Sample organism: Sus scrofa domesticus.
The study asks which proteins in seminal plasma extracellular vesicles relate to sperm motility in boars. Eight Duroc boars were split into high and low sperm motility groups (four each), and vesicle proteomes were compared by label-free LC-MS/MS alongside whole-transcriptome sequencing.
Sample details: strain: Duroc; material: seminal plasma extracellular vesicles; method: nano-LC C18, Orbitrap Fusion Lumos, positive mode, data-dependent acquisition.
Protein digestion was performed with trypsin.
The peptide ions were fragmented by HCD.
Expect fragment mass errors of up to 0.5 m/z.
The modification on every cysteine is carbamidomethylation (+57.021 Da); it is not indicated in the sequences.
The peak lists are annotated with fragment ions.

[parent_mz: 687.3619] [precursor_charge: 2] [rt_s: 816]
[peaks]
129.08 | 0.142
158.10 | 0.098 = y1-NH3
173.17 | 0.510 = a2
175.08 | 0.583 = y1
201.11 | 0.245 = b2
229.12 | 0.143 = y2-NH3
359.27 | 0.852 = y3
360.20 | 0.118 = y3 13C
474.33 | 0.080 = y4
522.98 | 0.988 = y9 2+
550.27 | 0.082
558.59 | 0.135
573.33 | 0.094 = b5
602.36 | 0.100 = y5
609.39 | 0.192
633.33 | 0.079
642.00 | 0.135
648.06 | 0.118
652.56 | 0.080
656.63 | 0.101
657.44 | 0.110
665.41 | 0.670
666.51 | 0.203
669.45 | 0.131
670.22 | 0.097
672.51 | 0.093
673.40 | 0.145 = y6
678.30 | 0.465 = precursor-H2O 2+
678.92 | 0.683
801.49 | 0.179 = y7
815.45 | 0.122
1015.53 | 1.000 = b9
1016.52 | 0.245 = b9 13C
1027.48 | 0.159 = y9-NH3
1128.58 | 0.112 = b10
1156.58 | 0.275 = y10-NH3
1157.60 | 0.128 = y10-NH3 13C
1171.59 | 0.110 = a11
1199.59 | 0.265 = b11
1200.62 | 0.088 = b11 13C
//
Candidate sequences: {"TVESRQAQDLAR": 0.99}
Mods: none | Formula: C55H96N20O21 | Precursor error: +2.4 ppm | Explained intensity: 69% | Backbone bonds with an ion: 9 of 11 | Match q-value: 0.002 | Protein: small monomeric GTPase (HRAS, A0A5G2QLX0) | Protein positions: 124-135 | Species: Sus scrofa | Precursor neutral mass: 1372.709 Da | Residues the ladder does not order: T1-V2, S4-R5